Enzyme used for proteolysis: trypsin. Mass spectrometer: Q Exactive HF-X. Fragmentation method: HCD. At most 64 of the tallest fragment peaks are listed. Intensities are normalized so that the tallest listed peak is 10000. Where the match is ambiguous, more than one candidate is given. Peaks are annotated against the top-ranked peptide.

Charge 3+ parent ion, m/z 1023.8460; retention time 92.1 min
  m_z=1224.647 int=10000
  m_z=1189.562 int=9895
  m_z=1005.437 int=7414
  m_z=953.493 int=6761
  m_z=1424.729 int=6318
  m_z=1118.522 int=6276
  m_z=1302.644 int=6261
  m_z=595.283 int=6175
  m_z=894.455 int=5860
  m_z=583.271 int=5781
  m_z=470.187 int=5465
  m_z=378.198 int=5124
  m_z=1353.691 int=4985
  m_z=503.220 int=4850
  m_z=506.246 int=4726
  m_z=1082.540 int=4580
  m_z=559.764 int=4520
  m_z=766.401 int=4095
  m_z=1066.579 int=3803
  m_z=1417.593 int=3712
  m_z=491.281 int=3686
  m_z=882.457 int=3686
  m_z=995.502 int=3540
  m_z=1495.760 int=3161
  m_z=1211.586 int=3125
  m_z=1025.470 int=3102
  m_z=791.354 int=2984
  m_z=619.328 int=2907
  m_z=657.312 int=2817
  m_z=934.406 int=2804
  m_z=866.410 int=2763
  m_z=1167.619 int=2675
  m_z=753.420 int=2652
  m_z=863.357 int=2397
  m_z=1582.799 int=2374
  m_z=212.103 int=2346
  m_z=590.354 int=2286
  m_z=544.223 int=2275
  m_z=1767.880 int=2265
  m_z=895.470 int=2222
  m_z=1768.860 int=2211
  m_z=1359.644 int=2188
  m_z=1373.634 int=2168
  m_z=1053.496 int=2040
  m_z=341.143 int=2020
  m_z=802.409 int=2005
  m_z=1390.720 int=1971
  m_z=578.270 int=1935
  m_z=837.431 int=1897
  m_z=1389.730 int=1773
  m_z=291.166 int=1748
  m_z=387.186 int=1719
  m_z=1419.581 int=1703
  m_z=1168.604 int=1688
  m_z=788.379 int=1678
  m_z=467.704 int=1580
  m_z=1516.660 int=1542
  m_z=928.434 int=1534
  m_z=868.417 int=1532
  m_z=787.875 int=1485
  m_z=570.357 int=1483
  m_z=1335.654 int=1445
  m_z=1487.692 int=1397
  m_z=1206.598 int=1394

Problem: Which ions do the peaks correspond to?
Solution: 291.17: y(3) +GSK, 378.20: y(4) +S, 491.28: y(5) +I, 590.35: y(6) +V, 753.42: y(7) +Y, 882.46: y(8) +E, 953.49: y(9) +A, 1066.58: y(10) +L, 1167.62: y(11) +T, 1224.65: y(12) +G, 1353.69: y(13) +E, 1424.73: y(14) +A, 1495.76: y(15) +A, 1582.80: y(16) +S, 1767.88: y(18) +GQ, 863.36: b(9), 934.41: b(10) +A, 467.70: b(10)^2+, 1005.44: b(11) +A, 503.22: b(11)^2+, 1118.52: b(12) +L, 559.76: b(12)^2+, 1189.56: b(13) +A, 595.28: b(13)^2+, 1302.64: b(14) +I, 787.88: b(17)^2+ +GQS, 788.38: b(17)^2+ isotope

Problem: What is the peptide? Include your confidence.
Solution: DNGGHEGPVAALAIGQSAAEGTLAEYVISGSK
Confidence: confident, 99%

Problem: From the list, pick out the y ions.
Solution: y3, y4, y5, y6, y7, y8, y9, y10, y11, y12, y13, y14, y15, y16 and y18.